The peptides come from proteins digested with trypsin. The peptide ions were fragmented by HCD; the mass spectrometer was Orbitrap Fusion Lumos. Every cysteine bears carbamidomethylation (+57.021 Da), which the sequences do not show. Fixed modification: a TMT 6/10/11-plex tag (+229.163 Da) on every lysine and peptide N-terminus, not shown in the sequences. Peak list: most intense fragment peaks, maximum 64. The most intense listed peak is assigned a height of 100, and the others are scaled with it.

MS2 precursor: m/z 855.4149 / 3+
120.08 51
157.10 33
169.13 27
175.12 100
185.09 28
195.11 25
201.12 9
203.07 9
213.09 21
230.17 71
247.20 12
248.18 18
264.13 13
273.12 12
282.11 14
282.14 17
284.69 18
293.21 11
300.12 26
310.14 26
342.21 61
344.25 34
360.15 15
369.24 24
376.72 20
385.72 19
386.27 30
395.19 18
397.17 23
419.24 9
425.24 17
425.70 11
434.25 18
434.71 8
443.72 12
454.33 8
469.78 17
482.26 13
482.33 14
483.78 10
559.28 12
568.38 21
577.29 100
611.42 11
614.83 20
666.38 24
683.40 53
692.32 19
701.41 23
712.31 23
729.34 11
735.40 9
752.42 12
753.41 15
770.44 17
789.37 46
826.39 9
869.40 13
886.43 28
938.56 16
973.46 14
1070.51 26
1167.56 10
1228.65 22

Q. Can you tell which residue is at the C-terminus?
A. R, that is, arginine.

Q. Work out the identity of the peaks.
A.
175.12: y1 +R
577.29: y5
692.32: y6 +D
789.37: y7 +P
395.19: y7^2
886.43: y8 +P
443.72: y8^2
973.46: y9 +S
1070.51: y10 +P
1167.56: y11 +P
386.27: b1 +R
434.71: b5^2
273.12: y2-NH3
360.15: y3-NH3
559.28: y5-H2O
869.40: y8-NH3
482.33: b2-NH3
568.38: b3-H3PO4
284.69: b3-H3PO4^2
683.40: b4-H3PO4
342.21: b4-H3PO4^2
770.44: b5-H3PO4
385.72: b5-H3PO4^2
425.70: b5-H2O^2
434.25: b6-H3PO4^2
483.78: b7-H3PO4^2
1228.65: b9-H3PO4
614.83: b9-H3PO4^2
157.10: internal SP-CO
185.09: internal SP
195.11: internal PP
201.12: internal SL
203.07: internal DS
213.09: internal PD
264.13: internal PPS-H2O
282.11: internal DSP-H2O
282.14: internal PPS
300.12: internal DSP
310.14: internal PPD
397.17: internal SPPD
120.08: imm(F)
230.17: intact tag

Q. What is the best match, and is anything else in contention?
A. RLS[+79.9663]DSPVFDAPPSPPDSLSDR 0.90 / RLSDS[+79.9663]PVFDAPPSPPDSLSDR 0.05

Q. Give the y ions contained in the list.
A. y1, y5, y6, y7, y8, y9, y10 and y11.

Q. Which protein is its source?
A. mRNA decay activator protein ZFP36L2 (ZFP36L2, P47974), residues 436 to 456.

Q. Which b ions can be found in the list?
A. b1 and b5.

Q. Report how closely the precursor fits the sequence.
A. theoretical_mz=855.4126; error=+2.7 ppm.